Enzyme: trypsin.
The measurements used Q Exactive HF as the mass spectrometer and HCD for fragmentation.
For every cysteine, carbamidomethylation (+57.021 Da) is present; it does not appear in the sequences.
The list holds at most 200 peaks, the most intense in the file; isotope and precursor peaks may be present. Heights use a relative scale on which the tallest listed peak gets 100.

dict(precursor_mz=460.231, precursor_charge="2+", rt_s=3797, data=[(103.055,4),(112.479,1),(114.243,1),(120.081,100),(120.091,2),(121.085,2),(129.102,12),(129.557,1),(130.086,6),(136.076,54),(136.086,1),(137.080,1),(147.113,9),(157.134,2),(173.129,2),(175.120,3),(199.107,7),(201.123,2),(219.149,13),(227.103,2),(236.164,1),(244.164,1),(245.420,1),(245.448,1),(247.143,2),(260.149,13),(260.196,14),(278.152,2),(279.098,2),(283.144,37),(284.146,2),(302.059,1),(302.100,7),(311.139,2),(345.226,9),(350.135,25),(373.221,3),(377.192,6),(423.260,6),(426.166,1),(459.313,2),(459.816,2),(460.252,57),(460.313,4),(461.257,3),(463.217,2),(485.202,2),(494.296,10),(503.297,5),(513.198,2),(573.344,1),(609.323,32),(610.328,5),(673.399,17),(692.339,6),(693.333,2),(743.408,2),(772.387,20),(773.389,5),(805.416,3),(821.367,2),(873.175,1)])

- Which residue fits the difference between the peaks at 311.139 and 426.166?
  The gap is 115.027, which matches aspartate (D), residue mass 115.027.

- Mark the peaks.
  * 120.081 = Imm-F
* 121.085 = Imm-F 13C
* 129.102 = y1-H2O
* 130.086 = y1-NH3
* 136.076 = Imm-Y
* 137.080 = Imm-Y 13C
* 147.113 = y1
* 260.196 = y2
* 279.098 = int YD
* 283.144 = a2
* 284.146 = a2 13C
* 311.139 = b2
* 350.135 = int YDA
* 423.260 = y3
* 426.166 = b3
* 463.217 = int DAYL
* 494.296 = y4
* 513.198 = int YDAY
* 609.323 = y5
* 610.328 = y5 13C
* 772.387 = y6
* 773.389 = y6 13C

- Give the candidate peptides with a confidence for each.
  FYDAYLK, probability 99%

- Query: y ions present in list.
  y1, y2, y3, y4, y5 and y6.